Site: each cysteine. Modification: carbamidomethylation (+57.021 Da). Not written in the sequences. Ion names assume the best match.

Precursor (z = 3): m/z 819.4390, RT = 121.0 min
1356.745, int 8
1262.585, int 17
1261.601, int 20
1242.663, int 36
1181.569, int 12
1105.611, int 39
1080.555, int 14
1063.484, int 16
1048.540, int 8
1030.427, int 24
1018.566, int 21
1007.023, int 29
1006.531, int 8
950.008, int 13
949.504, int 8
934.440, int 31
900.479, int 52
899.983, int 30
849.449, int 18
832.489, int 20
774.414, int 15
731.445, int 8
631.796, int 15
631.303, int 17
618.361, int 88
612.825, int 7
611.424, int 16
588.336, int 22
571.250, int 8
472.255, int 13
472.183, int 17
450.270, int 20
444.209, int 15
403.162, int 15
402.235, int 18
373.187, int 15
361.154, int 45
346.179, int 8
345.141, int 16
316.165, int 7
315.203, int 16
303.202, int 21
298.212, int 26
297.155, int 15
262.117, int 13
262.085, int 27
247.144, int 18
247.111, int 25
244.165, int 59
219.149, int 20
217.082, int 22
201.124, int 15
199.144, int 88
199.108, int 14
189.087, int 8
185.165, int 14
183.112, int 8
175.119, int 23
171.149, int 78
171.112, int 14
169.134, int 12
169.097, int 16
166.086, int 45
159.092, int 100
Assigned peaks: {"imm. W": 159.09, "b2": 199.14, "y6": 618.36, "a2": 171.15, "y17²⁺+i": 900.48, "internal-VM[Oxidation]N": 361.15, "y10": 1105.61, "y11": 1242.66, "y17²⁺": 899.98, "internal-M[Oxidation]N": 262.09, "b3": 298.21, "internal-VM[Oxidation]": 247.11, "y9": 1018.57, "y3": 303.20, "y8": 832.49, "y4": 450.27, "y16²⁺": 849.45, "internal-PA": 169.10, "internal-TGAD": 345.14, "internal-PAFG": 373.19, "internal-VT": 201.12, "y18²⁺+i": 950.01, "internal-PAFGV": 472.26, "y18²⁺": 949.50, "y7": 731.45, "internal-VVM[Oxidation]": 346.18, "y19²⁺": 1006.53, "internal-VT-H2O": 183.11, "internal-PAF": 316.17, "y11-H2O²⁺": 612.83}
ID: VVVM[Oxidation]NVTGADVIHSWTIPAFGVK
Confidence: secure
Modified residues: oxidation on M4 | Precursor mass error: +0.7 ppm | Share of listed intensity explained: 58% | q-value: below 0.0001 | Protein: Cytochrome c oxidase subunit 2 (ctaC, Q5LNX7) | Protein positions: 185-207 | Organism: Ruegeria pomeroyi
Likely co-fragmented peptide: TDWSVFVEDNPTECWSVSAPK (3+), giving b2 217.08, y2 244.17, y3 315.20, y4 402.24, b3 403.16, y6 588.34, y7 774.41, y8 934.44, y9 1063.48

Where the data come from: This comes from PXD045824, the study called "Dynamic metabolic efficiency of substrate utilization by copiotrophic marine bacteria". Organisms in this study: Alteromonas macleodii and Ruegeria pomeroyi DSS-3. Two copiotrophic marine bacteria, Ruegeria pomeroyi DSS-3 and Alteromonas macleodii MIT1002, were grown in batch culture on glucose, acetate, or both at equal carbon equivalents. Growth, uptake, respiration and gene and protein expression were followed through the growth cycle to understand determinants of bacterial growth and carbon use efficiency. Proteomes of biological triplicates were measured by label-free LC-MS/MS. The sample: strain: DSS-3; material: cells; medium: acetate. Digestion of the proteins employed trypsin. Measured on Orbitrap Fusion.